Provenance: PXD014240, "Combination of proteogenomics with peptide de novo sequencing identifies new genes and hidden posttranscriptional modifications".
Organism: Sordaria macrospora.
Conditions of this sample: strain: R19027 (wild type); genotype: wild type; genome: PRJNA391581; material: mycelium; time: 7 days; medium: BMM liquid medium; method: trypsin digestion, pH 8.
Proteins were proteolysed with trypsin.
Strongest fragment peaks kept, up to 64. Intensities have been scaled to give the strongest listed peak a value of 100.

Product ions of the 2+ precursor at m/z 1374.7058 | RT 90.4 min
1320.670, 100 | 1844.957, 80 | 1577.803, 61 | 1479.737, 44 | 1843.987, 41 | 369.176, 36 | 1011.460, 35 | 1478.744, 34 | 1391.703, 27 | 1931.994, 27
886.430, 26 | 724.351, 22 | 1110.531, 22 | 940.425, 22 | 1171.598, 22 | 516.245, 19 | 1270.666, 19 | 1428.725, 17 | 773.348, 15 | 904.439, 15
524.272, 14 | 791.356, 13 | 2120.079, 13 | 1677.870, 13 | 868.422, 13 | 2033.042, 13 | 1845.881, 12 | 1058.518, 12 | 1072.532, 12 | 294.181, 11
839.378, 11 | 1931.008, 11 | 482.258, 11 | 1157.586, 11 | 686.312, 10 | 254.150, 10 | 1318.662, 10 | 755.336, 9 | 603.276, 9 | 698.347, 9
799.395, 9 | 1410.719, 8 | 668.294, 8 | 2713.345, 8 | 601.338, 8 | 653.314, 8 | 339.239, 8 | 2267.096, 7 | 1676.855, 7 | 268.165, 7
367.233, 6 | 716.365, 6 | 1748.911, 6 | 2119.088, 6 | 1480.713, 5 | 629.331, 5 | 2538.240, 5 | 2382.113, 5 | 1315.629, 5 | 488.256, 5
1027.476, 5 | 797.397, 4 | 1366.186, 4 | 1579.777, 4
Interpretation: IPGVDFSTSPAVVSAPIVATDAETEFK
Reliability: near certain
Not ruled out: none found
Modifications: none | Formula: C124H194N28O42 | Mass error: +2.4 ppm | Explained intensity: 77% | Bonds covered: 21 of 26 | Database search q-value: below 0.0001 | Protein match: Uncharacterized protein (SMACR_06292, A0A8S8ZWH9) | Species: Sordaria macrospora | Order not fixed by the main ion series: I1-P2, P10-A11, P16-I17, T24-E25, F26-K27
Peaks accounted for:
ion	m/z
int(PGV)	254.150
b3	268.165
y2	294.181
a4	339.239
b4	367.233
int(PGVD)	369.176
b5	482.258
int(PGVDF)	516.245
y4	524.272
a6	601.338
int(PGVDFS)	603.276
b6	629.331
y5	653.314
b7-H2O	698.347
b7	716.365
y6	724.351
b8-H2O	799.395
y7	839.378
b9-H2O	886.430
b9	904.439
y8	940.425
y9	1011.460
b11	1072.532
y10	1110.531
b12	1171.598
b13	1270.666
y12	1320.670
p-NH3^2	1366.186
y13	1391.703
b15-H2O	1410.719
b15	1428.725
y14	1478.744
y14 13C	1479.737
y15	1577.803
y18	1844.957
y19	1931.994
y20	2033.042
y21	2120.079
y25	2538.240